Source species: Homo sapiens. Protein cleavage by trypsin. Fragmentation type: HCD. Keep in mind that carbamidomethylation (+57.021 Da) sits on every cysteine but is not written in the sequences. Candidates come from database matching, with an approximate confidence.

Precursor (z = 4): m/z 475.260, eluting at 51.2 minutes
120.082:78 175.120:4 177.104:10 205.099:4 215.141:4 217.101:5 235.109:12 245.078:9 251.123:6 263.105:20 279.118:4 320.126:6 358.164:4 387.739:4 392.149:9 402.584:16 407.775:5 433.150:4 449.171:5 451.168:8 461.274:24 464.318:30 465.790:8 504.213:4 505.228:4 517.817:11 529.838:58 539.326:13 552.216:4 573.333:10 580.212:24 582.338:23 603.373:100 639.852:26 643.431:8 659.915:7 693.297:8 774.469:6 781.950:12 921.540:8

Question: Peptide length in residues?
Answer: Number of residues: 15.

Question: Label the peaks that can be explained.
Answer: 407.775 -> y6^2, 464.318 -> y7^2 +I, 529.838 -> y8^2 +M, 603.373 -> y9^2 +F, 402.584 -> y9^3, 659.915 -> y10^2 +I, 781.950 -> y12^2 +DE, 451.168 -> b4, 580.212 -> b5 +E, 693.297 -> b6 +I, 552.216 -> a5, 177.104 -> internal GF-CO, 205.099 -> internal GF, 235.109 -> internal FD-CO, 245.078 -> internal DE, 251.123 -> internal FM-CO, 263.105 -> internal FD, 279.118 -> internal FM, 320.126 -> internal GFD, 358.164 -> internal DEI, 392.149 -> internal FDE, 449.171 -> internal GFDE, 120.082 -> immonium F

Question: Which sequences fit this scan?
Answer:
* MGFDEIFMINLKRRK (prob. 99%)

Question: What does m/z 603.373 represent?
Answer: The peak at m/z 603.373 is the ion y9^2, which here means the last 9 residues (FMINLKRRK), charge 2+.

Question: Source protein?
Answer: Procollagen galactosyltransferase 2 (COLGALT2, Q8IYK4), residues 339 to 353.

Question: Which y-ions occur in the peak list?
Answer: y6, y7, y8, y9, y10 and y12.

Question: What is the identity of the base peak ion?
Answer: m/z 603.373 corresponds to y9^2, i.e. the last 9 residues (FMINLKRRK), charge 2+.